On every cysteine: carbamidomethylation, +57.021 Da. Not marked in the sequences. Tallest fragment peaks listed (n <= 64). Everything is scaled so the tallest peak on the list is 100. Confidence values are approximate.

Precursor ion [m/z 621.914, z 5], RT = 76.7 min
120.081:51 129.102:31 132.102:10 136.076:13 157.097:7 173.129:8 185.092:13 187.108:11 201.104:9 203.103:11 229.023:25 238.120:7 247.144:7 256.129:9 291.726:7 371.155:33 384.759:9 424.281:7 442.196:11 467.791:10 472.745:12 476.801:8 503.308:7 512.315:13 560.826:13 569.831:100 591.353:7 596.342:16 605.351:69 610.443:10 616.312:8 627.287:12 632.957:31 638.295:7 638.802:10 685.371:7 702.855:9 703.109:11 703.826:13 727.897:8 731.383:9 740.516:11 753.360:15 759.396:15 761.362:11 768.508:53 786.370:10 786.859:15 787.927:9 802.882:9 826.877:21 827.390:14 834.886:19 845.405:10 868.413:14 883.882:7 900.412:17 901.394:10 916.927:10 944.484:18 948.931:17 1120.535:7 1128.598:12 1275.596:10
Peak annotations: 132.10 [y1 +L], 868.41 [y7], 1275.60 [y11], 638.30 [y11^2+], 703.83 [y12^2+ +M], 753.36 [y13^2+ +V], 826.88 [y14^2+ +F], 900.41 [y15^2+ +M[Oxidation]], 948.93 [y16^2+ +P], 632.96 [y16^3+], 610.44 [b5], 768.51 [b7 +SA], 384.76 [b7^2+], 476.80 [b9^2+ +PS], 512.32 [b10^2+ +A], 569.83 [b11^2+ +D], 605.35 [b12^2+ +A], 944.48 [b18^2+], 424.28 [b8-H2O^2+], 467.79 [b9-H2O^2+], 503.31 [b10-H2O^2+], 560.83 [b11-H2O^2+], 596.34 [b12-H2O^2+], 740.52 [a7], 129.10 [int GV-CO], 157.10 [int GV], 185.09 [int PS], 238.12 [int SAP-H2O], 247.14 [int FV], 256.13 [int SAP], 371.16 [int PSAD], 442.20 [int PSADA], 120.08 [imm F], 136.08 [imm Y], 638.80 [y11^2+ isotope]
Proposed peptides:
1. KRVIISAPSADAPM[Oxidation]FVMGVNHEKYDNSL 0.70
2. KRVIISAPSADAPMFVM[Oxidation]GVNHEKYDNSL 0.30
The peaks do not settle the modification site.
Source protein: Glyceraldehyde-3-phosphate dehydrogenase (GAPDH, P04406); Protein positions: 117-144; Organism: Homo sapiens; Precursor neutral mass: 3104.534 Da

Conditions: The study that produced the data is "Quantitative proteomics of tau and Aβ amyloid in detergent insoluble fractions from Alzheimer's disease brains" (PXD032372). The sample was taken from Homo sapiens. Conditions of this sample: material: frontal cortex; clinical group: Alzheimer's disease. Enzyme used for proteolysis: Lys-N. Data were collected with HCD fragmentation on Orbitrap Eclipse.